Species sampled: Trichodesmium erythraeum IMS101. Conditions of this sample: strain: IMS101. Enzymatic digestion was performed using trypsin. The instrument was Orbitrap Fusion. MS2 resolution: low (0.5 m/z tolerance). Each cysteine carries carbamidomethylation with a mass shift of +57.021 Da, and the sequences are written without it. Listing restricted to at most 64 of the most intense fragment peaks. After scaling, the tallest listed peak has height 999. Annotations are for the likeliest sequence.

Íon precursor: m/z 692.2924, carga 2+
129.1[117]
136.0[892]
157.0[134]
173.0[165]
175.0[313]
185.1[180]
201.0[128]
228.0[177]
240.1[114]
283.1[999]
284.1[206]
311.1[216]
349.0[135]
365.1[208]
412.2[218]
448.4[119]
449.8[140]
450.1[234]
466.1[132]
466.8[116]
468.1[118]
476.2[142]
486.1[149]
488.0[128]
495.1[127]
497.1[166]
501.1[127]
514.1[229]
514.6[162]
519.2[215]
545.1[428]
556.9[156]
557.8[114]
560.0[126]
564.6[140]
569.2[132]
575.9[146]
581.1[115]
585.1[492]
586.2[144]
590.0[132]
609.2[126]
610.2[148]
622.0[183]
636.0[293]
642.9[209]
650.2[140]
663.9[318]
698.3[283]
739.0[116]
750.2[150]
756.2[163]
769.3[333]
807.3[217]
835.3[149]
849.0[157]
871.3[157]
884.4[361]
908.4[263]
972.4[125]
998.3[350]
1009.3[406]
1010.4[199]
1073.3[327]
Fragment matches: y3 +M[Oxidation]AK = 365.1; y5 +DE = 609.2; y6 +F = 756.2; y7 +D = 871.3; y8 +T = 972.4; y9 +T = 1073.3; b2 +FY = 311.1; b3 +T = 412.2; y1-H2O = 129.1; y2-NH3 = 201.0; y4-H2O = 476.2; b4-H2O = 495.1; b5-H2O = 610.2; a2 = 283.1; immonium Y = 136.0
Candidate peptides: {"FYTTDFDEM[Oxidation]AK": 0.99}
Modified residues: oxidation on M9 | Molecular formula: C62H86N12O22S | Theoretical neutral mass: 1382.5700 Da | Precursor mass error: +0.2 ppm | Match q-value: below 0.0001 | Protein match: Magnesium-protoporphyrin IX monomethyl ester [oxidative] cyclase (acsF, Q118B4) | Location: 30-40 | Observed mass: 1382.570 Da